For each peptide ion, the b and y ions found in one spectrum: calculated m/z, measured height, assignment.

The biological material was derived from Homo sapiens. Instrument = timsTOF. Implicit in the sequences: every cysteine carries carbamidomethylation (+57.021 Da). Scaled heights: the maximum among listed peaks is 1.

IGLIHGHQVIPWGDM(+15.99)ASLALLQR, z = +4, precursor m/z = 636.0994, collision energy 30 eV
800.499  1.00 = y7
534.819  0.90 = b10++
762.410  0.87 = b14++
713.467  0.82 = y6
529.346  0.81 = y4
955.547  0.74 = b9
357.237  0.72 = y6++
793.922  0.66 = y14++
303.178  0.63 = y2
428.743  0.59 = b8++
534.340  0.58 = b5
737.380  0.58 = y13++
835.927  0.57 = b15++
871.446  0.57 = b16++
704.896  0.55 = b13++
856.479  0.47 = b8
1068.631  0.43 = b10
397.281  0.41 = b4
478.277  0.41 = b9++
600.383  0.41 = y5
416.262  0.40 = y3
1007.022  0.39 = b19++
676.385  0.34 = b12++
871.536  0.34 = y8
1133.598  0.34 = y10
728.420  0.32 = b7
591.361  0.25 = b6

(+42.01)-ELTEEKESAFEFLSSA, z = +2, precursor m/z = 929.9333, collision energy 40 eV
524.271  1.00 = y5
264.119  0.69 = y3
901.415  0.56 = b7
285.145  0.50 = b2
386.192  0.48 = b3
644.277  0.47 = b5
871.420  0.41 = y8
1335.595  0.41 = b11
653.314  0.40 = y6
1059.484  0.37 = b9
1344.632  0.33 = y12
377.203  0.28 = y4
1482.663  0.20 = b12
515.235  0.20 = b4
988.447  0.18 = b8
1595.748  0.17 = b13
1206.552  0.15 = b10
800.383  0.12 = y7

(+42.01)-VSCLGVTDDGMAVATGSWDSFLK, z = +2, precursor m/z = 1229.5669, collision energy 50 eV
502.233  1.00 = b4
260.197  0.69 = y2
874.398  0.66 = b8
559.254  0.60 = b5
882.436  0.59 = y7
658.323  0.49 = b6
1418.629  0.49 = b14
1177.486  0.46 = b11
759.371  0.44 = b7
1046.446  0.38 = b10
1040.505  0.36 = y9
989.424  0.36 = b9
1210.610  0.35 = y11
609.324  0.31 = y5
939.457  0.28 = y8
389.149  0.27 = b3
1111.542  0.27 = y10
795.404  0.26 = y6
1248.524  0.24 = b12
407.265  0.23 = y3
1347.592  0.22 = b13
1281.647  0.22 = y12

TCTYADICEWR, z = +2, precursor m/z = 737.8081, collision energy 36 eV
949.420  1.00 = y7
1213.531  0.94 = y9
262.086  0.78 = b2
878.383  0.74 = y6
363.133  0.50 = b3
763.356  0.49 = y5
825.345  0.38 = b7
597.234  0.38 = b5
650.271  0.35 = y4
490.241  0.34 = y3
1112.483  0.31 = y8
361.198  0.29 = y2
712.261  0.27 = b6

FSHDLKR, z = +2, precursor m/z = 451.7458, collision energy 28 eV
531.325  1.00 = y4
755.416  0.52 = y6
372.167  0.39 = b3
668.384  0.35 = y5
416.298  0.32 = y3
487.194  0.26 = b4
600.278  0.18 = b5
303.214  0.13 = y2

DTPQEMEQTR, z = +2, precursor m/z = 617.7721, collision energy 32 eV
921.409  1.00 = y7
1018.462  0.88 = y8
664.308  0.78 = y5
533.268  0.66 = y4
793.351  0.58 = y6
276.167  0.46 = y2
404.225  0.34 = y3
571.236  0.27 = b5
702.276  0.26 = b6

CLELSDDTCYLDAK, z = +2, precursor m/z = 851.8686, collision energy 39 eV
218.150  1.00 = y2
333.177  0.77 = y3
985.430  0.70 = y8
934.382  0.65 = b8
609.324  0.61 = y5
1187.489  0.57 = y10
718.308  0.52 = b6
769.355  0.52 = y6
1429.615  0.43 = y12
1100.456  0.43 = y9
516.249  0.38 = b4
603.281  0.37 = b5
1300.573  0.35 = y11
403.165  0.33 = b3
274.122  0.20 = b2

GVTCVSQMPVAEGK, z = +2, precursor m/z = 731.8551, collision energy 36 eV
946.466  1.00 = y9
600.335  0.70 = y6
732.334  0.68 = b7
258.145  0.60 = b3
333.177  0.58 = y3
731.376  0.56 = y7
604.276  0.47 = b6
517.244  0.44 = b5
859.434  0.37 = y8
863.375  0.36 = b8
1130.533  0.30 = b11
1045.535  0.28 = y10
404.214  0.27 = y4
1059.496  0.26 = b10
1316.597  0.23 = b13
418.175  0.19 = b4
1205.565  0.19 = y11

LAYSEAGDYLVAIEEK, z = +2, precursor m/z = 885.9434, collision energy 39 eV
405.198  1.00 = y3
276.155  0.89 = y2
518.282  0.86 = y4
435.224  0.75 = b4
801.472  0.75 = y7
1079.562  0.64 = y9
688.388  0.59 = y6
564.266  0.53 = b5
1136.583  0.53 = y10
1182.568  0.49 = b11
589.319  0.41 = y5
692.325  0.40 = b7
970.415  0.33 = b9
348.192  0.32 = b3
1207.620  0.30 = y11
1083.499  0.26 = b10
1586.758  0.26 = y14

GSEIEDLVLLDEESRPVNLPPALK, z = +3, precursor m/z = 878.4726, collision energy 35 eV
1059.594  1.00 = y19++
1124.115  0.96 = y20++
843.409  0.87 = b8
1180.657  0.84 = y21++
725.407  0.81 = y13++
945.538  0.76 = y17++
274.103  0.71 = b3
956.494  0.71 = b9
596.364  0.60 = y11++
428.287  0.59 = y4
631.257  0.58 = b6
744.341  0.58 = b7
1184.604  0.58 = b11
260.197  0.57 = y2
1069.578  0.57 = b10
474.797  0.56 = y9++
782.920  0.55 = y14++
839.462  0.55 = y15++
851.535  0.54 = y8
752.466  0.53 = y7
896.004  0.52 = y16++
525.340  0.50 = y5
843.415  0.50 = b15++
1002.080  0.46 = y18++
660.885  0.41 = y12++
948.588  0.41 = y9
1564.833  0.41 = y14
516.230  0.33 = b5
387.187  0.28 = b4
552.848  0.21 = y10++
1245.178  0.20 = y22++
1313.647  0.19 = b12

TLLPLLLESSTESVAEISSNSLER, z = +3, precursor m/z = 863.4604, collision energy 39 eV
538.360  1.00 = b5
618.321  0.75 = y5
705.353  0.74 = y6
1034.511  0.71 = y9
651.444  0.60 = b6
764.528  0.58 = b7
905.469  0.55 = y8
969.469  0.54 = y18++
804.889  0.53 = y15++
1187.621  0.53 = y22++
417.246  0.49 = y3
792.385  0.43 = y7
1105.548  0.43 = y10
1131.079  0.42 = y21++
304.162  0.39 = y2
215.139  0.37 = b2
517.759  0.37 = y9++
761.373  0.37 = y14++
1291.649  0.37 = y12
425.276  0.36 = b4
1297.725  0.35 = b12
1204.617  0.31 = y11
328.223  0.27 = b3
1168.682  0.26 = b11
504.278  0.25 = y4
893.571  0.25 = b8
1026.011  0.23 = y19++
1082.553  0.23 = y20++
980.603  0.20 = b9
1695.803  0.18 = y16
1067.635  0.17 = b10

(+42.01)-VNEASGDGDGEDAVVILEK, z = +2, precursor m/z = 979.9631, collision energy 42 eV
1503.717  1.00 = y15
385.172  0.72 = b3
502.324  0.67 = y4
601.392  0.66 = y5
1072.589  0.52 = y10
700.460  0.46 = y6
389.239  0.44 = y3
276.155  0.42 = y2
1244.637  0.33 = y12
886.524  0.32 = y8

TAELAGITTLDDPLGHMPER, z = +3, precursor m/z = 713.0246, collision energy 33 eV
861.928  1.00 = y16++
302.135  0.63 = b3
826.409  0.62 = y15++
741.356  0.61 = y13++
918.470  0.44 = y17++
982.991  0.40 = y18++
363.671  0.36 = y6++
526.253  0.34 = y9++
971.541  0.33 = b10
583.767  0.33 = y10++
640.309  0.30 = y11++
486.256  0.25 = b5
690.832  0.25 = y12++
656.361  0.23 = b7
415.219  0.22 = b4
468.740  0.22 = y8++
1051.499  0.21 = y9
543.277  0.20 = b6
1018.510  0.20 = y19++
868.930  0.18 = b17++
1651.811  0.18 = y15
1279.610  0.17 = y11
1166.526  0.16 = y10
757.409  0.15 = b8
981.977  0.15 = b19++
1380.658  0.15 = y12
532.255  0.12 = y4
858.457  0.12 = b9
401.214  0.12 = y3
669.314  0.11 = y5
726.335  0.11 = y6
304.162  0.10 = y2
936.472  0.08 = y8
797.898  0.07 = y14++